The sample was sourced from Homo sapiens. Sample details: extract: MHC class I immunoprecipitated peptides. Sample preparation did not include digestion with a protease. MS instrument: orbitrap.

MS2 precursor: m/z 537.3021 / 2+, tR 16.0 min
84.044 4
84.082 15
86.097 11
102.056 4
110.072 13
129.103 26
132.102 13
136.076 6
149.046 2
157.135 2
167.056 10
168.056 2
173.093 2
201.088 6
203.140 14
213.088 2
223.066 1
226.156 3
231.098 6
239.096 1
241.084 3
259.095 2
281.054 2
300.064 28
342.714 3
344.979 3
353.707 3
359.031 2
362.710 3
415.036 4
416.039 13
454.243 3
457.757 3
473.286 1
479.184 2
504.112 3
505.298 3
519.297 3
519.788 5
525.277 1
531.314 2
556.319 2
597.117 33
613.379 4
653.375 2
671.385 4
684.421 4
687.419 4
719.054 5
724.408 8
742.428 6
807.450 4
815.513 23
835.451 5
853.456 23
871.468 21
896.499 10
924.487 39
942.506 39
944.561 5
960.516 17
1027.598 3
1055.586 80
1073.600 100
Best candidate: EEKRKAEAL [0.99]
Elemental formula: C45H80N14O16; Explained intensity: 52%; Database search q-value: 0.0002; Precursor neutral mass: 1072.590 Da; Residues whose order the peaks leave open: none
Assigned peaks: 84.044 [immonium E-H2O], 84.082 [immonium K-NH3], 86.097 [immonium L/I], 102.056 [a1], 132.102 [y1], 203.140 [y2], 231.098 [a2], 241.084 [b2-H2O], 259.095 [b2], 362.710 [b6-H2O^2+], 525.277 [b4-H2O], 531.314 [y5], 653.375 [b5-H2O], 671.385 [b5], 687.419 [y6], 724.408 [b6-H2O], 742.428 [b6], 815.513 [y7], 853.456 [b7-H2O], 871.468 [b7], 924.487 [b8-H2O], 942.506 [b8], 944.561 [y8], 1073.600 [prec]